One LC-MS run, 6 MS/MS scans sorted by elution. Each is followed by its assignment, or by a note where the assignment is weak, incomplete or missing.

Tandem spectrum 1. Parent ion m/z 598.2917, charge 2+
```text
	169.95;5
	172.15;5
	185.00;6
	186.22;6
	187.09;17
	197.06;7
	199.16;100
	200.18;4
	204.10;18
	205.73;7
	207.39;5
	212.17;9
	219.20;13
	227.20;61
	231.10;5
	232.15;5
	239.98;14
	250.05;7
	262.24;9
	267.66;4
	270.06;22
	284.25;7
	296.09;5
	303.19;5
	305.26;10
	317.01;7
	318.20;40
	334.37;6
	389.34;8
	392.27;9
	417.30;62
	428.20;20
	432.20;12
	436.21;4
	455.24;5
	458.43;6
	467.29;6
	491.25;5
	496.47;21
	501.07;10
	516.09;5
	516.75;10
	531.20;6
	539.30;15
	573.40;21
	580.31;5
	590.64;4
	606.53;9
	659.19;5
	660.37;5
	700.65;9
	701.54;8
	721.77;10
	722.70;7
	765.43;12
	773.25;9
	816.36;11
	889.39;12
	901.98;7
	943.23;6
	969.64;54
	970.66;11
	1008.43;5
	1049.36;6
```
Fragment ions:
a2: 199.16
b2: 227.20
y8: 969.64
b5: 496.47
y8 M+1: 970.66
b7: 773.25
b3: 284.25
b9: 1049.36
Candidate: ILGPDYNEM[Oxidation]K (90%)
Modified residues: oxidation on M9
Formula: C52H82N12O18S
Source protein: Outer dynein arm-docking complex subunit 2 (Odad2, B2RY50)
Protein positions: 136-145
Protein's organism: Mus musculus

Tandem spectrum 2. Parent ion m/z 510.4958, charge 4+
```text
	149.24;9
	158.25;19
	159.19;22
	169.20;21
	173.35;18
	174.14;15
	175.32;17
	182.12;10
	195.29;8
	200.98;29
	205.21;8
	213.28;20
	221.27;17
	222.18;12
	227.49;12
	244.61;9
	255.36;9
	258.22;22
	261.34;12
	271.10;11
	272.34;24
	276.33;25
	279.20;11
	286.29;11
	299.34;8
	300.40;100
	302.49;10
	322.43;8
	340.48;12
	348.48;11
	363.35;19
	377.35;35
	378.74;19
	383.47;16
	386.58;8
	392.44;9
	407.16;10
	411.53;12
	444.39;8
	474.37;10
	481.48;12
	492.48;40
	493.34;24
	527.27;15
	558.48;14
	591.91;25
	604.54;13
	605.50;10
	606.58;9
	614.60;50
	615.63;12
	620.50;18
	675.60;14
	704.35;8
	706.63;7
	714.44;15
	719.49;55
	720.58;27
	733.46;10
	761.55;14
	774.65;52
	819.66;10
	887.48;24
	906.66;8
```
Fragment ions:
b6: 774.65
b7: 887.48
a2: 258.22
y1-NH3: 158.25
y1: 175.32
b2: 286.29
b13++: 819.66
b7++: 444.39
Candidate: REDEEDIPYHQPQQVR (85%)
Modified residues: none
Formula: C86H131N27O31
Source protein: IQ domain-containing protein N (Iqcn, A0A1D5RMD1)
Protein positions: 138-153
Protein's organism: Mus musculus

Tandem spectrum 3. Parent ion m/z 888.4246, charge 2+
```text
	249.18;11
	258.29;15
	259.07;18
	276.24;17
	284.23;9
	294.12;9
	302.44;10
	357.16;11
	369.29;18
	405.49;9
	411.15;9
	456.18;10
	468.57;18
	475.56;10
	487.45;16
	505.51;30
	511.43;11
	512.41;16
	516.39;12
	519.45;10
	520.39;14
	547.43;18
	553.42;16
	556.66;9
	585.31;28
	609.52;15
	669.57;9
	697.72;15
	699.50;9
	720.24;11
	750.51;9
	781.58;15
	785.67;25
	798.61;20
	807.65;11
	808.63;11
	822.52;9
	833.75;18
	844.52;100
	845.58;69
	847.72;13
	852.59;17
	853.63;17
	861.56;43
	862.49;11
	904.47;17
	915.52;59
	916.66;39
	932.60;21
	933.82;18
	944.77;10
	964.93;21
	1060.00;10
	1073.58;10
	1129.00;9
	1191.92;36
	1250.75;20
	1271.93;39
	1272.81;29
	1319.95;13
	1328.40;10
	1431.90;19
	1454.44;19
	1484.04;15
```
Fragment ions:
y7: 844.52
y7 M+1: 845.58
y8: 915.52
b7: 861.56
b11: 1271.93
y8 M+1: 916.66
y10: 1191.92
y4: 505.51
b11 M+1: 1272.81
b5: 585.31
b8: 932.60
y12-NH3: 1431.90
y2: 276.24
y4-H2O: 487.45
y2-H2O: 258.29
y11: 1319.95
b7 M+1: 862.49
Candidate: VVEEQEM[Oxidation]APEITQEK (90%)
Modified residues: oxidation on M7
Formula: C74H122N18O30S
Source protein: Cilia and flagella associated protein 61 (Cfap61, A8Y5L4)
Protein positions: 296-310
Protein's organism: Mus musculus

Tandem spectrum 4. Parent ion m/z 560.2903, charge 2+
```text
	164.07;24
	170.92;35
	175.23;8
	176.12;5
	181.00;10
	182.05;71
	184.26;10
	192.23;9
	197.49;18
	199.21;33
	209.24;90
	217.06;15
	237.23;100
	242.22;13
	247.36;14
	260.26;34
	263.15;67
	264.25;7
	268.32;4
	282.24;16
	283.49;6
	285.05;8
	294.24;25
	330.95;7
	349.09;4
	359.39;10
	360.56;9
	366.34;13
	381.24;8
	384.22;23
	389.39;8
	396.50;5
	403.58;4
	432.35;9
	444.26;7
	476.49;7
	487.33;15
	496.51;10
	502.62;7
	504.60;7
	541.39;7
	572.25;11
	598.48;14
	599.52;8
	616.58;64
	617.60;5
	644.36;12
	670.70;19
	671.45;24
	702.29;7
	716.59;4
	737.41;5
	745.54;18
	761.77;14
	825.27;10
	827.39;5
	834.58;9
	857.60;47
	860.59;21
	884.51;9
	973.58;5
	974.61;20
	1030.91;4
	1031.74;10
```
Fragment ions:
b2: 263.15
y5: 616.58
y7: 857.60
y2: 260.26
b7: 860.59
y4: 487.33
y5-H2O: 598.48
y2-H2O: 242.22
y3: 359.39
b8: 973.58
y5 M+1: 617.60
Candidate: DM[Oxidation]LQEQVLK (99%)
Modified residues: oxidation on M2
Formula: C47H82N12O17S
Source protein: Interferon-inducible GTPase 5 (Irgc, Q8C262)
Protein positions: 260-268
Protein's organism: Mus musculus

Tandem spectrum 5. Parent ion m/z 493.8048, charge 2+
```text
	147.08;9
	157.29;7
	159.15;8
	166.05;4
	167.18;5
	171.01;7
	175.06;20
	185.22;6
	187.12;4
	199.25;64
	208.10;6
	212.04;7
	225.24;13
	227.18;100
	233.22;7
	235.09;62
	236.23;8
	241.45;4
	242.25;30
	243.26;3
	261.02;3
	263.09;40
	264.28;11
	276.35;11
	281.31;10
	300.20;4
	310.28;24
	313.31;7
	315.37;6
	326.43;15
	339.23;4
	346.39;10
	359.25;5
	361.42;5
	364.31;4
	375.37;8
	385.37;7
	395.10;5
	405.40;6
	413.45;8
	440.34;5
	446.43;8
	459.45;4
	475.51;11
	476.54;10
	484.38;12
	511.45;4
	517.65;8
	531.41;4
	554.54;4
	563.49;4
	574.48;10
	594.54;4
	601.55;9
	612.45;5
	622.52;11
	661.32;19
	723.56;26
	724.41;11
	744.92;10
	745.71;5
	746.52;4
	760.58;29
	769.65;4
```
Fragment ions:
b2: 227.18
a2: 199.25
y8: 760.58
y1: 175.06
y7: 661.32
b3: 326.43
y2: 276.35
y6: 574.48
y5: 517.65
b4: 413.45
y4: 446.43
y3: 375.37
y1-H2O: 157.29
a4: 385.37
b7: 612.45
b7-H2O: 594.54
Candidate: LLVSGAAVTR (99%)
Modified residues: none
Formula: C43H79N13O13
Source protein: WD repeat-containing protein 38 (Wdr38, Q9D994)
Protein positions: 294-303
Protein's organism: Mus musculus

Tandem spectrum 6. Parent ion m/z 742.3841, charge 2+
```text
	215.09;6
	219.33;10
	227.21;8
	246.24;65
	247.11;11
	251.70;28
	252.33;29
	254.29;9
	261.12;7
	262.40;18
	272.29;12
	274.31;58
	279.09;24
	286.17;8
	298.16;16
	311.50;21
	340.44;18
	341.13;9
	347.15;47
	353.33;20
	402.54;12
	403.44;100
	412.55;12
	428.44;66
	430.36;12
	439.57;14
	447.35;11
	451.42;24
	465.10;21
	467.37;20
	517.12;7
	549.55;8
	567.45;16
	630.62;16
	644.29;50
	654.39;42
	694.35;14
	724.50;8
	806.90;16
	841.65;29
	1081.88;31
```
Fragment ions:
b3: 403.44
y4: 428.44
a2: 246.24
y2 or b2: 274.31
y6: 644.29
y10: 1081.88
b6-NH3: 724.50
Candidate: SWEPLQVSEPGVR (70%)

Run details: Sample species: Mus musculus. Proteins were proteolysed with trypsin. Precursors were fragmented using CID; instrument: LTQ Orbitrap Elite. Expect fragment mass errors of up to 0.5 m/z.